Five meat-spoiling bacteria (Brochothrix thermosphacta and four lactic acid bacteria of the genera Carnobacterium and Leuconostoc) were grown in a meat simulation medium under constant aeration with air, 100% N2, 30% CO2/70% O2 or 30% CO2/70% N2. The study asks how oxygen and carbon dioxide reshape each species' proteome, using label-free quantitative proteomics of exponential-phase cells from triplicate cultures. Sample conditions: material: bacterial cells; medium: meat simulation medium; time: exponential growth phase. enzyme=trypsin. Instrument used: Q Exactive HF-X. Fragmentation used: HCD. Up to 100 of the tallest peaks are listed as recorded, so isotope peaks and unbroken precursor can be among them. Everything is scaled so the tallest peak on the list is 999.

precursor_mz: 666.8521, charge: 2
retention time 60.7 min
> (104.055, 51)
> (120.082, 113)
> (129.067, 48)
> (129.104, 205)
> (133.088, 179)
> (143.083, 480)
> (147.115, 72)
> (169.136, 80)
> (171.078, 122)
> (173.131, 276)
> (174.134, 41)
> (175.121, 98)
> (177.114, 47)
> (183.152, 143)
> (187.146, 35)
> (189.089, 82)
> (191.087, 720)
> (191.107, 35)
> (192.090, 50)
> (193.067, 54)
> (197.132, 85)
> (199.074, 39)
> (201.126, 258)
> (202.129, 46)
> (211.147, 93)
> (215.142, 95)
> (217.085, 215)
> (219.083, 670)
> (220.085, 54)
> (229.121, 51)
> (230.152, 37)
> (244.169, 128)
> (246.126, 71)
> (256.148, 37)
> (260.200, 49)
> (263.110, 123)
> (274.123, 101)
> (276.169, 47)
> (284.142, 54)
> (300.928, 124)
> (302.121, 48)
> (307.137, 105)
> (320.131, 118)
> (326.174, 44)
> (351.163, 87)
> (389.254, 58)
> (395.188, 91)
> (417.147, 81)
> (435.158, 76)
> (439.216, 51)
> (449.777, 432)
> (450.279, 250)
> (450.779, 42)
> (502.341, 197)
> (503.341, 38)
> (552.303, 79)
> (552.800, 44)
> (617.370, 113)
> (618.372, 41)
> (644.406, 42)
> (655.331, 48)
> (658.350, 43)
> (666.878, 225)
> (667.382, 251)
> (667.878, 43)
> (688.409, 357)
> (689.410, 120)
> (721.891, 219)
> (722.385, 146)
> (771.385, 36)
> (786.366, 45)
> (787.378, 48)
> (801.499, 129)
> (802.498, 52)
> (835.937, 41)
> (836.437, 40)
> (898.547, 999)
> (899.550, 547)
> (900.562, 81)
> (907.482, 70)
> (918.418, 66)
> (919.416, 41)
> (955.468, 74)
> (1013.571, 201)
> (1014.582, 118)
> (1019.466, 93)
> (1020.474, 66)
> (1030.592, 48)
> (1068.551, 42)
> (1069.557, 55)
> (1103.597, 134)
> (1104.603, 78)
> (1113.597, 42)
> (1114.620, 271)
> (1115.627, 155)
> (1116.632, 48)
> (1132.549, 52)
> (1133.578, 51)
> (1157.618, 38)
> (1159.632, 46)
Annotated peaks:
175.12 → y1 +R
276.17 → y2 +T
389.25 → y3 +L
502.34 → y4 +L
617.37 → y5 +D
688.41 → y6 +A
801.50 → y7 +I
898.55 → y8 +P
449.78 → y8^2
1013.57 → y9 +D
1114.62 → y10 +T
219.08 → b2 +SM
320.13 → b3 +T
435.16 → b4 +D
302.12 → b3-18
417.15 → b4-18
191.09 → a2
183.15 → int PI-28
187.15 → int LT-28
189.09 → int TD-28
197.13 → int LT-18
199.07 → int TD-18
201.13 → int DL-28
211.15 → int PI
215.14 → int LT
217.09 → int TD
229.12 → int DL
326.17 → int DPI
104.06 → immonium M
192.09 → a2+i
202.13 → int DL-28+i
220.09 → b2+i
450.28 → y8^2+i
450.78 → y8^2+2i
503.34 → y4+i
618.37 → y5+i
689.41 → y6+i
802.50 → y7+i
899.55 → y8+i
1014.58 → y9+i
1115.63 → y10+i
1116.63 → y10+2i
Assignment: SMTDPIADLLTR [99%]
PTMs: none | Molecular formula: C56H97N15O20S | Calculated mass: 1331.6755 Da | Explained intensity: 58% | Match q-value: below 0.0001 | Measured neutral mass: 1331.690 Da